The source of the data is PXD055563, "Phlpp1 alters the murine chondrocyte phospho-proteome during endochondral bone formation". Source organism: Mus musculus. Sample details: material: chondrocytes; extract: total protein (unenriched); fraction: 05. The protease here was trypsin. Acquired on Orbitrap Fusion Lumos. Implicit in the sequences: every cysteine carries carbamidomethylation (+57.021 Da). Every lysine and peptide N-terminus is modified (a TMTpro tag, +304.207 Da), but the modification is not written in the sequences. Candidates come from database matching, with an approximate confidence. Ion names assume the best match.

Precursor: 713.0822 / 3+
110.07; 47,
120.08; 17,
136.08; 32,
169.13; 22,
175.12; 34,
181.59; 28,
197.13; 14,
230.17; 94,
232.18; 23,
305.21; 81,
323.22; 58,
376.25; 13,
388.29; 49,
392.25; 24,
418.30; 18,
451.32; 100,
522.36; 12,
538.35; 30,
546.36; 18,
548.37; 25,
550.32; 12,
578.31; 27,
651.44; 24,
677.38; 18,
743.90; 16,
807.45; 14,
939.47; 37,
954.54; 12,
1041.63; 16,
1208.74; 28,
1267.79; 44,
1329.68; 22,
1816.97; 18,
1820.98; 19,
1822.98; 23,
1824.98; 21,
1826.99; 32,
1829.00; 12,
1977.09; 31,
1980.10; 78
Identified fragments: y1 +K 451.32, y2 +S 538.35, y3 +L 651.44, b1 +S 392.25, b3 +GE 578.31, b4 +V 677.38, b6 +FD 939.47, b8++ +KD 743.90, a3 550.32, imm. F 120.08, intact tag 305.21
Proposed peptide: SGEVFDKDLSK
Confidence: secure, 99%
Modifications: only the fixed ones
Molecular formula: C77[13C]21H160N16[15N]6O29
Explained intensity: 31%
Bond coverage: 7 of 10
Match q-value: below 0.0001